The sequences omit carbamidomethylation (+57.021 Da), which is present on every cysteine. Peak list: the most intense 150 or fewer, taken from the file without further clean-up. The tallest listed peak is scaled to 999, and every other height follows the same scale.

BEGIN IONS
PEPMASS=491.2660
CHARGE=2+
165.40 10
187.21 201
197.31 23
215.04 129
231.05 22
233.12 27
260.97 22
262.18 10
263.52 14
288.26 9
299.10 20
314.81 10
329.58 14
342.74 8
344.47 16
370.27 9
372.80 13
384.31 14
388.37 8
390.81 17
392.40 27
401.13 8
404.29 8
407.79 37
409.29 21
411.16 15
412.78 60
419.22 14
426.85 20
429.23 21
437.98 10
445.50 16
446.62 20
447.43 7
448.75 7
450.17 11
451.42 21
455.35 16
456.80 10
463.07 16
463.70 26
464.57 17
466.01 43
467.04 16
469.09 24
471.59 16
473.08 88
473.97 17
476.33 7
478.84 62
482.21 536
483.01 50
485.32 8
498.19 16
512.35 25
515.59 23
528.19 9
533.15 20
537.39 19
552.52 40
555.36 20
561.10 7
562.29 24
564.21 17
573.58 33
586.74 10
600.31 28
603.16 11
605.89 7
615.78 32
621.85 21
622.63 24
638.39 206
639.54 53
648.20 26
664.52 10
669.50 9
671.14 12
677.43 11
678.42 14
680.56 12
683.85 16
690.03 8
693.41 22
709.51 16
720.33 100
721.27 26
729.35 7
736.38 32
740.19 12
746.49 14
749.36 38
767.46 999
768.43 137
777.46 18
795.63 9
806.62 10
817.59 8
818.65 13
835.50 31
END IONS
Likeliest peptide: TLETAGYVK - firm
Chemical formula: C44H72N10O15 | Calculated monoisotopic mass: 980.5179 Da | Intensity explained: 58% | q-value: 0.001 | Observed mass: 980.517 Da | Stretches of unproven order: T1-L2, T4-G6
Interpreted peaks: y3 (409.29), y6 (638.39), y7 (767.46), b2 (215.04), b7 (736.38), b8 (835.50), y7-H2O (749.36), b2-H2O (197.31), a2 (187.21), precursor-H2O++ (482.21), y6 isotope (639.54), y7 isotope (768.43)

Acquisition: The study covers Mus musculus and Rattus norvegicus. Sample conditions: material: brain plasma membrane-enriched fraction; genotype: wild type; extract: solubilised in ComplexioLyte CL-47. For digestion, trypsin was used. Fragment tolerance: 0.5 m/z.